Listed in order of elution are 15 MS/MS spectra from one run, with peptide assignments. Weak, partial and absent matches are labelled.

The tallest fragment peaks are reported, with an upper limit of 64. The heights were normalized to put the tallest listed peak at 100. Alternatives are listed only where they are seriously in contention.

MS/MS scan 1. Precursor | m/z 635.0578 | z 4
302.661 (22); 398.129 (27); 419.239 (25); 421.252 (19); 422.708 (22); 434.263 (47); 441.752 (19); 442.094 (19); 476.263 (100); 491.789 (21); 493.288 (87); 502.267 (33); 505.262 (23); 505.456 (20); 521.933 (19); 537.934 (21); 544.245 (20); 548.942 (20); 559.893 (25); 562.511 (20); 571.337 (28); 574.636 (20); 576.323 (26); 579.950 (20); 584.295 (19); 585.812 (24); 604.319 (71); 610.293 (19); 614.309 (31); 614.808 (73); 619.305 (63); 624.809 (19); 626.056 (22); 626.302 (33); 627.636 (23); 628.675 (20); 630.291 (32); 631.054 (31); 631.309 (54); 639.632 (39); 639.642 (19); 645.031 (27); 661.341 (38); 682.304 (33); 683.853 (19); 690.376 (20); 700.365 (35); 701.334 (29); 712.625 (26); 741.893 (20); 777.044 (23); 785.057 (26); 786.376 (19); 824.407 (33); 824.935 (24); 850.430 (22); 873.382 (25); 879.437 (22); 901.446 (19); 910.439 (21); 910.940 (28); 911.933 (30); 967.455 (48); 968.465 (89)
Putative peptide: RVYGQGGGDM(ox)TQTRVSQEHTSVK [highly likely, 90%]
Molecular formula: C103H169N35O38S
Calculated monoisotopic mass: 2536.2088 Da
Mass error: -2.7 ppm
Measured neutral mass: 2536.202 Da
Fragment assignments:
y4 434.263
y6 700.365
y10²⁺ 585.812
y14²⁺ 824.407
y16²⁺ 910.439
y17³⁺ 626.302
y18²⁺ 967.455
b3 419.239
b4 476.263
b5 604.319
b5²⁺ 302.661
b6 661.341
y13-H2O²⁺ 741.893
y16-H2O²⁺ 901.446
b7-NH3 701.334
b9-NH3 873.382
a5 576.323
y16²⁺ M+1 910.940

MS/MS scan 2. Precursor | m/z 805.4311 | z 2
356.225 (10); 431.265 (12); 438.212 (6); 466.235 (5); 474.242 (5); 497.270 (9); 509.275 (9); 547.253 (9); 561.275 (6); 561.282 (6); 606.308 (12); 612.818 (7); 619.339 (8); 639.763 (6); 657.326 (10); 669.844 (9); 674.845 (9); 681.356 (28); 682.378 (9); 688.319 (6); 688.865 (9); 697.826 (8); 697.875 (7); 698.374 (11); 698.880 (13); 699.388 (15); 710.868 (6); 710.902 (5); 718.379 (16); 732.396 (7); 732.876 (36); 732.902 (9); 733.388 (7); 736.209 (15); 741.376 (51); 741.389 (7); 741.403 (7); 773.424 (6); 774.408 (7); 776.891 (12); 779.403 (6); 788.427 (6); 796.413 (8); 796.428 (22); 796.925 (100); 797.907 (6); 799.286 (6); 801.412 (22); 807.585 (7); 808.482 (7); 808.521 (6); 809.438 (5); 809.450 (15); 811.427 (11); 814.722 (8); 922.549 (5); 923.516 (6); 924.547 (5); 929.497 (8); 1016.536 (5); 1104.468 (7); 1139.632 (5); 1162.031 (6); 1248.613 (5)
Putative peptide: KSQESQIKSYGQVK [almost certain, 99%]
Molecular formula: C69H116N20O24
Calculated monoisotopic mass: 1608.8471 Da
Mass error: +0.3 ppm
Measured neutral mass: 1608.848 Da
Fragment assignments:
y4 431.265
y6 681.356
y7 809.450
y8 922.549
y12²⁺ 697.875
y13²⁺ 741.389
b6 688.319
b7 801.412
b8 929.497
b9 1016.536
y12-H2O²⁺ 688.865
y13-NH3²⁺ 732.876
prec-H2O²⁺ 796.428
prec-NH3²⁺ 796.925
y12²⁺ M+1 698.374
y12²⁺ M+2 698.880
y12²⁺ M+3 699.388

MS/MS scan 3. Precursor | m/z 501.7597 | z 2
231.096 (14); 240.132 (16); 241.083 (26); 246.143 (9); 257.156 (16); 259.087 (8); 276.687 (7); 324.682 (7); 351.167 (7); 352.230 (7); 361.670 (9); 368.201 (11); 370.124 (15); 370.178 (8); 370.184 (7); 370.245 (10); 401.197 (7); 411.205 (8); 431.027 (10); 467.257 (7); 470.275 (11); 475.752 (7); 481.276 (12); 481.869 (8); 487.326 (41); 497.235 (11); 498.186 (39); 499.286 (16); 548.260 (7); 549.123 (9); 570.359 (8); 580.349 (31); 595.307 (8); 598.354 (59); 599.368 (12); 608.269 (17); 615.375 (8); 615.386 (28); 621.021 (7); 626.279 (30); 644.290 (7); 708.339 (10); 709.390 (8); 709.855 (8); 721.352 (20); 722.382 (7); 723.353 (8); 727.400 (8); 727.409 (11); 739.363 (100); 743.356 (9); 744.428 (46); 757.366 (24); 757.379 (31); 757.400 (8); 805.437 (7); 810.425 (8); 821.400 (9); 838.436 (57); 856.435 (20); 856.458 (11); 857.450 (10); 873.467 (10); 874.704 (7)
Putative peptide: EEEQKLVQ [almost certain, 99%]
Molecular formula: C42H71N11O17
Calculated monoisotopic mass: 1001.5029 Da
Mass error: +1.9 ppm
Species: Mus musculus
Measured neutral mass: 1001.505 Da
Fragment assignments:
y2 246.143
y4 487.326
y5 615.386
y6 744.428
y7 873.467
b5 644.290
b6 757.379
b7 856.435
y5-NH3 598.354
y6-NH3 727.400
b2-H2O 241.083
b3-H2O 370.124
b4-H2O 498.186
b5-H2O 626.279
b6-H2O 739.363
b6-H2O²⁺ 370.184
b7-H2O 838.436
a2 231.096
internal QKL 370.245
internal EQKL 499.286

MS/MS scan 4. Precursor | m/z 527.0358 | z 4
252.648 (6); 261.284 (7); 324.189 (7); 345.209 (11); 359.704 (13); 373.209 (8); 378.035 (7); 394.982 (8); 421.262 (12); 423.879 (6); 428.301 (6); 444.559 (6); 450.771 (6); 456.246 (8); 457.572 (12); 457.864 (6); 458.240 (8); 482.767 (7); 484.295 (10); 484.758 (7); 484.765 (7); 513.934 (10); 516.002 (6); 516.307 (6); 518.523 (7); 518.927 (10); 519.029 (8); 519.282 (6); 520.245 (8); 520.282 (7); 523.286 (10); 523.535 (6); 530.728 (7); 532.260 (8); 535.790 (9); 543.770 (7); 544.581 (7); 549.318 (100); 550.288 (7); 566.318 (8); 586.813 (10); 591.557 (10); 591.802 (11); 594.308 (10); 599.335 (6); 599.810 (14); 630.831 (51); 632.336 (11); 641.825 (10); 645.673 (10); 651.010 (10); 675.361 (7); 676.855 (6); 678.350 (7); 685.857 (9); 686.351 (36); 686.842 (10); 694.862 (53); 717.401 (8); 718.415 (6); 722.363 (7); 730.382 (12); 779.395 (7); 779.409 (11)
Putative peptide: AVHIQPAQEQARKEAEKTA [highly likely, 90%]
Molecular formula: C89H149N29O30
Calculated monoisotopic mass: 2104.1025 Da
Mass error: +5.5 ppm
Species: Mus musculus
Measured neutral mass: 2104.114 Da
Fragment assignments:
y5 519.282
y10²⁺ 566.318
y11²⁺ 630.831
y12²⁺ 694.862
y13²⁺ 730.382
y17³⁺ 645.673
b4 421.262
b5 549.318
b7 717.401
y8-NH3²⁺ 458.240
y12-H2O²⁺ 685.857
y12-NH3²⁺ 686.351

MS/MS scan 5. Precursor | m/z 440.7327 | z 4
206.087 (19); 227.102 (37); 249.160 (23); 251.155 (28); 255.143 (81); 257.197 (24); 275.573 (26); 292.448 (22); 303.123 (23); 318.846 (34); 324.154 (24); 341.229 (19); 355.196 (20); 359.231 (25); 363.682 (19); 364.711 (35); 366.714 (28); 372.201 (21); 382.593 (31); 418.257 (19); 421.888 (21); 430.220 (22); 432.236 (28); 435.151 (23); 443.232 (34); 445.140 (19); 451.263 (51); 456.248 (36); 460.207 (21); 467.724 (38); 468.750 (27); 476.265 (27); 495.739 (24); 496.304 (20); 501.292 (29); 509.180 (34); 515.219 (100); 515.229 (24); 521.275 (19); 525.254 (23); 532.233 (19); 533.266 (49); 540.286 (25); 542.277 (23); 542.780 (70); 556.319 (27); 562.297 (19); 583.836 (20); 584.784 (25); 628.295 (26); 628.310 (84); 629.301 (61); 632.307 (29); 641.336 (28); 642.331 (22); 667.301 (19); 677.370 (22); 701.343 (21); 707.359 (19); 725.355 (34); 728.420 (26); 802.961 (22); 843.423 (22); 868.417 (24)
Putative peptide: LERGGDPTKEPEPVVH [highly likely, 90%]
Molecular formula: C76H122N22O26
Calculated monoisotopic mass: 1758.8901 Da
Mass error: +6.6 ppm
Species: Mus musculus
Measured neutral mass: 1758.902 Da
Fragment assignments:
y2 255.143
y4 451.263
y6 677.370
b4 456.248
b6 628.310
b7 725.355
b10²⁺ 542.277
y5-H2O 562.297
b7-H2O 707.359
b9-H2O²⁺ 468.750
b10-H2O²⁺ 533.266
internal PEP 324.154
internal KEP 355.196

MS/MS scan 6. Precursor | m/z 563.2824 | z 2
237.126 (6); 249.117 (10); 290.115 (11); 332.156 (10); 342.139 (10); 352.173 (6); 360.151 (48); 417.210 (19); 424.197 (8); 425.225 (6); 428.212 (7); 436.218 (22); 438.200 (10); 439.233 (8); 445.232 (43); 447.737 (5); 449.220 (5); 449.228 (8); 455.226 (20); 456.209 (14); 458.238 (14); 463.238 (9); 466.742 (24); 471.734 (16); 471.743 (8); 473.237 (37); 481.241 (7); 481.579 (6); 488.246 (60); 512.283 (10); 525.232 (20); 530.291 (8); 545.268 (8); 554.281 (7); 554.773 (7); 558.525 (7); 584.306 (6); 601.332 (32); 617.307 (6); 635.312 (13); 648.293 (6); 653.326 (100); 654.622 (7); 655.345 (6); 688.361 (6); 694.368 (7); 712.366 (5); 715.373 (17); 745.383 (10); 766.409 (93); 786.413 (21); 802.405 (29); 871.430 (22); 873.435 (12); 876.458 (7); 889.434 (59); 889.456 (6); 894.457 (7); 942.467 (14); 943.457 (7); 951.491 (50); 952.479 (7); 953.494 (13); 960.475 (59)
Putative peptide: SSGQLKSGGSAF [almost certain, 99%]
Molecular formula: C47H76N14O18
Calculated monoisotopic mass: 1124.5462 Da
Mass error: +3.6 ppm
Measured neutral mass: 1124.550 Da
Fragment assignments:
y2 237.126
y5 438.200
y6 525.232
y7 653.326
y8 766.409
y9 894.457
y9²⁺ 447.737
y10 951.491
b4 360.151
b5 473.237
b6 601.332
b7 688.361
b8 745.383
b9 802.405
b10 889.434
b11 960.475
y7-H2O 635.312
y9-H2O 876.458
b4-H2O 342.139
b5-H2O 455.226
b5-NH3 456.209
b6-NH3 584.306
b10-H2O 871.430
b10-H2O²⁺ 436.218
b11-H2O 942.467
b11-NH3 943.457
b11-H2O²⁺ 471.734
a4 332.156
prec-H2O²⁺ 554.281
prec-NH3²⁺ 554.773

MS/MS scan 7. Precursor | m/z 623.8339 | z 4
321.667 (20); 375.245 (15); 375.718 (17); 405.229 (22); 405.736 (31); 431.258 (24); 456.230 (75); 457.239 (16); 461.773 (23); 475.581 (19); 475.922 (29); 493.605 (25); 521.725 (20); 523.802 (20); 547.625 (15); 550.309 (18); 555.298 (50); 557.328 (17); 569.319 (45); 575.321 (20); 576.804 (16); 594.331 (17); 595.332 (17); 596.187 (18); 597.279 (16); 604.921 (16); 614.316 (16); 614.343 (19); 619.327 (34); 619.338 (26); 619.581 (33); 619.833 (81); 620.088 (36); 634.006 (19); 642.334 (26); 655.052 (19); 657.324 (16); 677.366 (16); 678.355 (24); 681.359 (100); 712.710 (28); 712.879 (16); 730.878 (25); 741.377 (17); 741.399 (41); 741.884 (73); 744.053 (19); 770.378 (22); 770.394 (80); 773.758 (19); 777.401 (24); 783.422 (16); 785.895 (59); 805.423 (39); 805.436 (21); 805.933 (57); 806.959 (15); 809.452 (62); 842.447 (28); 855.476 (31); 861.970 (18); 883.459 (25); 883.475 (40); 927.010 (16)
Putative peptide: RNGQVSQLKSQESQIKSYGQVK [almost certain, 99%]
Molecular formula: C105H178N34O36
Calculated monoisotopic mass: 2491.3143 Da
Mass error: -3.1 ppm
Measured neutral mass: 2491.306 Da
Fragment assignments:
y4 431.258
y5 594.331
y6 681.359
y7 809.452
y7²⁺ 405.229
y8²⁺ 461.773
y10²⁺ 569.319
y13²⁺ 741.377
y14²⁺ 805.436
y15²⁺ 861.970
y20³⁺ 741.399
b4 456.230
b5 555.298
b6 642.334
b6²⁺ 321.667
b7 770.394
b8 883.475
b12²⁺ 678.355
b14²⁺ 785.895
b15²⁺ 842.447
b13-H2O²⁺ 712.879
b14-NH3²⁺ 777.401
a8 855.476
prec-H2O⁴⁺ 619.338
prec-NH3⁴⁺ 619.581
prec-NH3⁴⁺ M+1 619.833
prec-NH3⁴⁺ M+2 620.088

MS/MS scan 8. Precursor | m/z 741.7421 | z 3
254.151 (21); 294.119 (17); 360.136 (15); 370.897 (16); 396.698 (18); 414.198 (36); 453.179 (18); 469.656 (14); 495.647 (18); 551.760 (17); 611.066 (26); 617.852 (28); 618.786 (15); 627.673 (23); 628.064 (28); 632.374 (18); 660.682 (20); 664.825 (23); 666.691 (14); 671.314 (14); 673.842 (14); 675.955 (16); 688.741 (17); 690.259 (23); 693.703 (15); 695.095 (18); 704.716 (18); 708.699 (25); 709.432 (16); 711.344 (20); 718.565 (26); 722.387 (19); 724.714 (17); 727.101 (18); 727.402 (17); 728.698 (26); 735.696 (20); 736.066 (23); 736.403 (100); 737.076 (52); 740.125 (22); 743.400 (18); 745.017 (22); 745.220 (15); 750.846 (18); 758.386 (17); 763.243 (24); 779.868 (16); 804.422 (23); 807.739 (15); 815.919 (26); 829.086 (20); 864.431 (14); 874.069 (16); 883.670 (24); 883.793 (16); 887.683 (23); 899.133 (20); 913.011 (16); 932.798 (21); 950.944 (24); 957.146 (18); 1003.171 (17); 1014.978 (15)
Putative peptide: RGSQAGGGMSSFKTRVKSRIL [about even, 60%]; none of these [about even, 40%]
Measured neutral mass: 2222.204 Da
Fragment assignments:
b8 671.314
b16²⁺ 804.422
prec-NH3³⁺ 736.066

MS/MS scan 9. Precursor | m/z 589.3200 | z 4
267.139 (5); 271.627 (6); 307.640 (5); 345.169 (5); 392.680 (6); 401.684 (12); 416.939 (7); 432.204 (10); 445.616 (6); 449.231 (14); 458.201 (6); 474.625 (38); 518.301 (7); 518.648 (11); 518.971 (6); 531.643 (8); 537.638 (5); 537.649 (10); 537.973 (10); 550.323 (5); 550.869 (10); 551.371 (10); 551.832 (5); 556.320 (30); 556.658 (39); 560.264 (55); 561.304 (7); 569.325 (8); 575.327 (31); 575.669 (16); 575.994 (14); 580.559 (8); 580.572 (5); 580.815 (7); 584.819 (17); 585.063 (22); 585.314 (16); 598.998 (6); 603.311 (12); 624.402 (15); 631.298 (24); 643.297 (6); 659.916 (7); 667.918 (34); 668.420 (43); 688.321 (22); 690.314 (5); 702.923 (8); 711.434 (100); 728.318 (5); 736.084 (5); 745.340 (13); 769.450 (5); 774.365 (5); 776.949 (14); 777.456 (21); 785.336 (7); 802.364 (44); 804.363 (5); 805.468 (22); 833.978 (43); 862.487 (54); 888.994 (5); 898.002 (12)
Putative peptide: MRGSQAGGGMSSFKTRVKSRIL [almost certain, 99%]
Molecular formula: C98H172N34O29S2
Calculated monoisotopic mass: 2353.2471 Da
Mass error: +1.6 ppm
Species: Mus musculus
Measured neutral mass: 2353.251 Da
Fragment assignments:
y9²⁺ 550.869
y10²⁺ 624.402
y11²⁺ 667.918
y11³⁺ 445.616
y12²⁺ 711.434
y12³⁺ 474.625
y13²⁺ 776.949
y13³⁺ 518.301
y14²⁺ 805.468
y15²⁺ 833.978
y15³⁺ 556.320
y16²⁺ 862.487
y16³⁺ 575.327
y17²⁺ 898.002
y17³⁺ 598.998
b3 345.169
b4 432.204
b5 560.264
b6 631.298
b7 688.321
b8 745.340
b9 802.364
b9²⁺ 401.684
y12-NH3²⁺ 702.923
y17-H2O²⁺ 888.994
b5-H2O²⁺ 271.627
b6-NH3²⁺ 307.640
b8-NH3 728.318
b9-NH3 785.336
b9-H2O²⁺ 392.680
b10-H2O²⁺ 458.201
a9 774.365
prec-H2O⁴⁺ 584.819
prec-NH3⁴⁺ 585.063
y9²⁺ M+1 551.371
y15³⁺ M+1 556.658
prec-NH3⁴⁺ M+1 585.314
y11²⁺ M+1 668.420
y13²⁺ M+1 777.456

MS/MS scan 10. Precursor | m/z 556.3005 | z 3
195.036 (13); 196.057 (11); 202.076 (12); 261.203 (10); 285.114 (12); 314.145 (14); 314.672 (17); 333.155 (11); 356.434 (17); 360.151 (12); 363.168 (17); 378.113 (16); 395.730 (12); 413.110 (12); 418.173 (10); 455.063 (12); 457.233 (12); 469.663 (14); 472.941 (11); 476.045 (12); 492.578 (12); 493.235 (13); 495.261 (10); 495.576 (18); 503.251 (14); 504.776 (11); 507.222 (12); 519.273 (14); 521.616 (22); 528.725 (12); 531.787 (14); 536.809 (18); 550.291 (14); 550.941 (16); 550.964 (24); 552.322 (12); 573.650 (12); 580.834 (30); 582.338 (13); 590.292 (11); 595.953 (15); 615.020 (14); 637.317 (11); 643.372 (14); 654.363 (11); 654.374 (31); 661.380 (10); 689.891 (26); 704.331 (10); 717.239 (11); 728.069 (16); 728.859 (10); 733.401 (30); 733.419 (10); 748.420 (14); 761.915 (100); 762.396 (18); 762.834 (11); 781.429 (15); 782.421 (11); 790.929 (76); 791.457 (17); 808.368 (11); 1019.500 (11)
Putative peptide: SGGSAFGQVKSSVSQIK [almost certain, 99%]
Molecular formula: C71H119N21O25
Calculated monoisotopic mass: 1665.8686 Da
Mass error: +6.6 ppm
Measured neutral mass: 1665.880 Da
Fragment assignments:
y6 661.380
y7 748.420
y10²⁺ 552.322
y11²⁺ 580.834
y12²⁺ 654.374
y13²⁺ 689.891
y14²⁺ 733.401
y15²⁺ 761.915
b5 360.151
b6 507.222
y6-H2O 643.372
y16-H2O²⁺ 781.429
prec-H2O³⁺ 550.291
internal FGQ 333.155
internal GSAF 363.168

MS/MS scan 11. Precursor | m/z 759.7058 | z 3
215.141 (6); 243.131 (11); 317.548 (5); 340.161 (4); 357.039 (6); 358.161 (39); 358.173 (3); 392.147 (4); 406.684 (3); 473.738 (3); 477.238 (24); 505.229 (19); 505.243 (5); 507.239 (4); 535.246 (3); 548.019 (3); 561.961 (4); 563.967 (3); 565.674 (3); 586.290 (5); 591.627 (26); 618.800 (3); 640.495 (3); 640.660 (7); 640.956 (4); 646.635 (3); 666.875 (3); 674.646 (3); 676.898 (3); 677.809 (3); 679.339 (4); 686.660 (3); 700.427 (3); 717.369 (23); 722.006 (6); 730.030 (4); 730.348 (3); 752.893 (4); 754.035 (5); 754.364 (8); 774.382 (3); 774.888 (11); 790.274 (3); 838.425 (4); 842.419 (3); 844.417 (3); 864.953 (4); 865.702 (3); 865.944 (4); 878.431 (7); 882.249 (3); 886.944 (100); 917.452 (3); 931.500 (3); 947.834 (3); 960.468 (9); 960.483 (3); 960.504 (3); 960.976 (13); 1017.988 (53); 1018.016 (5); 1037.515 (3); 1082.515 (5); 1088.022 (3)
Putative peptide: LEDFPQNPGTHPLARANTNNA [highly likely, 90%]
Molecular formula: C97H149N31O33
Calculated monoisotopic mass: 2276.0934 Da
Mass error: +0.9 ppm
Species: Mus musculus
Measured neutral mass: 2276.096 Da
Fragment assignments:
y14²⁺ 717.369
y15²⁺ 774.382
y16²⁺ 838.425
y17²⁺ 886.944
y18²⁺ 960.483
y18³⁺ 640.660
y19²⁺ 1017.988
y20²⁺ 1082.515
b2 243.131
b3 358.161
b4 505.229
b6 730.348
b19²⁺ 1037.515
y17-NH3²⁺ 878.431
a2 215.141
a4 477.238
prec-NH3³⁺ 754.035
internal PQN 340.161
internal EDF 392.147
prec-NH3³⁺ M+1 754.364

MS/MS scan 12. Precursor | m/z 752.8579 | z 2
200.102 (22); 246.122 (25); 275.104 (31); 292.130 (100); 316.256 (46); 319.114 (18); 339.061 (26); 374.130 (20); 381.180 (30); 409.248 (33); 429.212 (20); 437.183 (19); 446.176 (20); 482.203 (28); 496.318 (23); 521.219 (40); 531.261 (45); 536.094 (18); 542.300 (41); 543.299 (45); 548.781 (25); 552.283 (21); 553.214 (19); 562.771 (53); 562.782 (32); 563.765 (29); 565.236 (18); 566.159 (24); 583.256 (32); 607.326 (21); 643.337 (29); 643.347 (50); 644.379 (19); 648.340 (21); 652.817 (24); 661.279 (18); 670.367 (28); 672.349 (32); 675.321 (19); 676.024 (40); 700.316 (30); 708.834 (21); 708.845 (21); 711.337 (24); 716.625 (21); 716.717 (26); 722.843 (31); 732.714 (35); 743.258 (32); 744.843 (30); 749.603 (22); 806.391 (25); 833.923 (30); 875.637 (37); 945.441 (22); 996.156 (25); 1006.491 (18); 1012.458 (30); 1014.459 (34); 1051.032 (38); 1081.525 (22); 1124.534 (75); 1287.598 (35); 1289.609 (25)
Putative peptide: GNYFTKGGADLYQA [highly likely, 90%]
Molecular formula: C68H97N17O22
Calculated monoisotopic mass: 1503.6994 Da
Mass error: +1.2 ppm
Species: Mus musculus
Measured neutral mass: 1503.701 Da
Fragment assignments:
y3 381.180
b4 482.203
b5 583.256
b11 1124.534
b11²⁺ 562.771
b12 1287.598
y2-H2O 200.102
y10-NH3 1006.491
b5-H2O 565.236

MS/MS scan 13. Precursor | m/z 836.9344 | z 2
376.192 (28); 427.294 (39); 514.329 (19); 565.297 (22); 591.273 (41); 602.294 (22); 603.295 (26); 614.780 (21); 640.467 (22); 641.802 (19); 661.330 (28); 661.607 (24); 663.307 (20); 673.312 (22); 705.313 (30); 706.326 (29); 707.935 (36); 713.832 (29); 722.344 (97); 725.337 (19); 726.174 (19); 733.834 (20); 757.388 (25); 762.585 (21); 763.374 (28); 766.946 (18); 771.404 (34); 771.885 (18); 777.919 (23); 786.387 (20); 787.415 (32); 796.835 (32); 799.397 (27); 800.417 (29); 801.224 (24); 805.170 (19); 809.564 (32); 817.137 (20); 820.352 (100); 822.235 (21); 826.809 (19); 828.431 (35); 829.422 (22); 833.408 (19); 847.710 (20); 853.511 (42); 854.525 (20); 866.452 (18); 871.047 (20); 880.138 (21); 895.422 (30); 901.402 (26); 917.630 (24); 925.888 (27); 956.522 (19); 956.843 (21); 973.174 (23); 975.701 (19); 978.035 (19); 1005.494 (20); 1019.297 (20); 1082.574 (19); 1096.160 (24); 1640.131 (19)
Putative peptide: FVESQNDPKNSPVVL [highly likely, 90%]
Molecular formula: C74H117N19O25
Calculated monoisotopic mass: 1671.8468 Da
Mass error: +4.4 ppm
Species: Mus musculus
Measured neutral mass: 1671.854 Da
Fragment assignments:
y4 427.294
y5 514.329
y8 853.511
y10 1082.574
b3 376.192
b5 591.273
b6 705.313
b7 820.352
b11-H2O²⁺ 614.780
b12-H2O²⁺ 663.307
prec-NH3²⁺ 828.431

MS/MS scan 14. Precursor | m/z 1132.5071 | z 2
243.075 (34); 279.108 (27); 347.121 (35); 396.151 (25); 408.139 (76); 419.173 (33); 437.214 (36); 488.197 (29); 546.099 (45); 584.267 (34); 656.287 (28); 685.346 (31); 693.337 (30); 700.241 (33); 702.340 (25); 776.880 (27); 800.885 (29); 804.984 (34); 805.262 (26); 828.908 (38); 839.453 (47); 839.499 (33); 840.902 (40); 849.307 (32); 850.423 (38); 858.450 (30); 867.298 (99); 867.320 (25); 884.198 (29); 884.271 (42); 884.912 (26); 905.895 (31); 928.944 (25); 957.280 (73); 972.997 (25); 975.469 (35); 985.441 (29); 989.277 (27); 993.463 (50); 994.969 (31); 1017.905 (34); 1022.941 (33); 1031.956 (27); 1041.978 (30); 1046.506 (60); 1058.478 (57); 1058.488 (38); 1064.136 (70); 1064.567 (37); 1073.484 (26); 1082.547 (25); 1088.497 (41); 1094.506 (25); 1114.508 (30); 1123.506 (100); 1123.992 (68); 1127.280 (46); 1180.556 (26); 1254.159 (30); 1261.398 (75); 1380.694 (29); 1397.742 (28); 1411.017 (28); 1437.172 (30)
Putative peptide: EPEVFVRPQDSIGDEASEEM [about even, 60%]; none of these [about even, 40%]
Measured neutral mass: 2263.000 Da
Fragment assignments:
y3 408.139
y8 867.298
b9 1082.547
b17²⁺ 928.944
b18²⁺ 993.463
y8-H2O 849.307
b5-H2O 584.267
b7-H2O 839.453
b9-H2O 1064.567
b10-NH3 1180.556
b12-NH3 1380.694
b14-NH3²⁺ 776.880
b15-H2O²⁺ 840.902
prec-H2O²⁺ 1123.506
prec-NH3²⁺ 1123.992

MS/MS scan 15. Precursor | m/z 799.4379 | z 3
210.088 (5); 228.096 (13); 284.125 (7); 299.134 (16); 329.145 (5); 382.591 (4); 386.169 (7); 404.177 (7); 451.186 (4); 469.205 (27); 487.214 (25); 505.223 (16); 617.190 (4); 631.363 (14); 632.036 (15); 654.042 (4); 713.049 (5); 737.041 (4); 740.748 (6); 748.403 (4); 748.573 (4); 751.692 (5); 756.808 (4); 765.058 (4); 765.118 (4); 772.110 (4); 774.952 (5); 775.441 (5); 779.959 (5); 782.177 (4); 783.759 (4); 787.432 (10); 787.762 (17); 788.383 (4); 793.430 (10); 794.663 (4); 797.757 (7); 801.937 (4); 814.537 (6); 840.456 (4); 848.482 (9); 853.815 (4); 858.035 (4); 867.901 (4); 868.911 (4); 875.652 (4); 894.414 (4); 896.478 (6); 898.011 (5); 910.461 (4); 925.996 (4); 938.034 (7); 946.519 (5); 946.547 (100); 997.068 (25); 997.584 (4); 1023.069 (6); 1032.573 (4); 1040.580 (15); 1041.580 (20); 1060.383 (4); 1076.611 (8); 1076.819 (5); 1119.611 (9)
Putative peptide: GTSASTPVFGGILSLINEHRILN [highly likely, 90%]
Molecular formula: C106H174N30O33
Calculated monoisotopic mass: 2395.2860 Da
Mass error: +2.5 ppm
Measured neutral mass: 2395.292 Da
Fragment assignments:
y14²⁺ 774.952
y15²⁺ 848.482
y16²⁺ 898.011
y17²⁺ 946.547
y18²⁺ 997.068
y19²⁺ 1040.580
y21²⁺ 1119.611
b5 404.177
b6 505.223
y17-NH3²⁺ 938.034
b3-H2O 228.096
b4-H2O 299.134
b5-H2O 386.169
b6-H2O 487.214
prec-H2O³⁺ 793.430

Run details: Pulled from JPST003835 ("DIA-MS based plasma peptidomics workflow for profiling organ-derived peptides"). The sample is from Mus musculus. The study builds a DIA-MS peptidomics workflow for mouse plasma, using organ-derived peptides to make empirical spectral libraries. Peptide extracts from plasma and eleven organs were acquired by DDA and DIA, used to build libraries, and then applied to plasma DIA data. Sample conditions: material: muscle; extract: endogenous peptide extract. The analysis was done without digesting the sample with a protease. The instrument used was timsTOF HT.